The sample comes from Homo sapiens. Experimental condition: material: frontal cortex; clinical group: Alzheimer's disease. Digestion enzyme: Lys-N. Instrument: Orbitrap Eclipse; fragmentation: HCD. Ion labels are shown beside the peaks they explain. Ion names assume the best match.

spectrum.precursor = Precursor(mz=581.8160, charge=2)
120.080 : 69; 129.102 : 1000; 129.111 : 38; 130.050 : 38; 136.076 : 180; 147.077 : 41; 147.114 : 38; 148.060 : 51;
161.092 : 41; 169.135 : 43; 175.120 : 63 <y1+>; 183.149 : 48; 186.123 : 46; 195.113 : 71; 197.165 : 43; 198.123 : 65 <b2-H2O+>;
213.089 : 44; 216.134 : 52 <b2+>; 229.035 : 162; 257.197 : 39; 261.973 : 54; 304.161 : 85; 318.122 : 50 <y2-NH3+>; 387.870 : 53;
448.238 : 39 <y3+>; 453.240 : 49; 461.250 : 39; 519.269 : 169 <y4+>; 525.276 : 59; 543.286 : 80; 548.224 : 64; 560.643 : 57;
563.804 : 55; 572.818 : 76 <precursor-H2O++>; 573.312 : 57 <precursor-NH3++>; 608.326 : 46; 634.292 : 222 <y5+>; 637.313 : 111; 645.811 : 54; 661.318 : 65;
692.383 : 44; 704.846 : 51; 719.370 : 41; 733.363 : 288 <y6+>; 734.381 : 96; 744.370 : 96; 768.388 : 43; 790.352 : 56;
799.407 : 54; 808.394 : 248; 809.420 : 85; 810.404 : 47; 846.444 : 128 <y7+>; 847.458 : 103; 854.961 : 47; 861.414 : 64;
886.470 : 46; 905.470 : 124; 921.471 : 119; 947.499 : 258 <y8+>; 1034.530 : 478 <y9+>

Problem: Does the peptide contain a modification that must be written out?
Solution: Yes, list carbamidomethylation on C9.

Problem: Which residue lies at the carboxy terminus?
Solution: That is arginine (R).

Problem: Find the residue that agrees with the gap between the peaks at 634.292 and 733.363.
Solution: Here the gap is 99.071, a match for valine (V) with its residue mass of 99.068.

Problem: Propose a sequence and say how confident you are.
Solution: KSTLVDALC[Carbamidomethyl]R (confidence 99%)